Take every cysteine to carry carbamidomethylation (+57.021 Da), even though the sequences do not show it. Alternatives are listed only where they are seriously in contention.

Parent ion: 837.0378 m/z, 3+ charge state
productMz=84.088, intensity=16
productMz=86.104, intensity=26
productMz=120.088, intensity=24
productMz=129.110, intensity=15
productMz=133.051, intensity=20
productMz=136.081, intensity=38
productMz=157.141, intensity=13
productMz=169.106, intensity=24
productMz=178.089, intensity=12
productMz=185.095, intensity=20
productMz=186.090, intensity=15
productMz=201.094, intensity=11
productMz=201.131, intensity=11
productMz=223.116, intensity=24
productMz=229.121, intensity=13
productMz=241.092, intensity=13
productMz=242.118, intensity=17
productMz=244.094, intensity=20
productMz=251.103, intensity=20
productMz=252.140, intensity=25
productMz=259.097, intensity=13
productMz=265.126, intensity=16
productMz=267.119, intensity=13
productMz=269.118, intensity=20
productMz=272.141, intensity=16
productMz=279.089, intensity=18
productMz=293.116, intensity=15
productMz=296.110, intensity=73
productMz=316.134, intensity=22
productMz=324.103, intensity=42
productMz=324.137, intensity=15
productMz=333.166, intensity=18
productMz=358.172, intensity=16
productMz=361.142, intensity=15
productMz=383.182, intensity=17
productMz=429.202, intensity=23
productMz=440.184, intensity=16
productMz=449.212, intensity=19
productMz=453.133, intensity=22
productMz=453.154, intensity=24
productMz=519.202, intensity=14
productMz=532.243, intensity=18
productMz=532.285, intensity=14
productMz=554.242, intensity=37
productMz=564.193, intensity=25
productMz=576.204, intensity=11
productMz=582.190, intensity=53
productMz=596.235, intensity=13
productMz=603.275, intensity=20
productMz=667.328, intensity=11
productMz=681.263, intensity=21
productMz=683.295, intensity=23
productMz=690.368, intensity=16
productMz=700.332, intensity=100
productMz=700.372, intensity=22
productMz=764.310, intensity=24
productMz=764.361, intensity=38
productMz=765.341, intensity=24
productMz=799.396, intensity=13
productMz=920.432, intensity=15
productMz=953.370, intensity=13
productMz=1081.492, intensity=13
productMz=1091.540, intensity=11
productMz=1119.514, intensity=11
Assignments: 449.21 is y4, 596.24 is y5 +M[Oxidation], 764.36 is y7 +PA, 920.43 is y9 +GV, 324.10 is b2 +CY, 453.15 is b3 +E, 582.19 is b4 +E, 681.26 is b5 +V, 953.37 is b8 +GSQ, 201.13 is y2-NH3, 564.19 is b4-H2O, 1119.51 is b10-H2O, 296.11 is a2, 316.13 is PAM[Oxidation] internal
Potential peptides: {"CYEEVGSQAISYTTGVPAM[Oxidation]CAAK": "probable"}
Calculated mass: 2508.0971 Da; Mass error: -2.2 ppm; Explained intensity: 28%; Bond coverage: 9 of 22; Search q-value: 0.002; Precursor neutral mass: 2508.092 Da; Residues whose order the peaks leave open: C1-Y2, G6-Q8, A9-T14, G15-V16, P17-A18, C20-K23

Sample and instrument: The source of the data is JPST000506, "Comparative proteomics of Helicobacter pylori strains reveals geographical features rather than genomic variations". Sample conditions: organism: Helicobacter pylori. Peptides were produced with trypsin as the protease.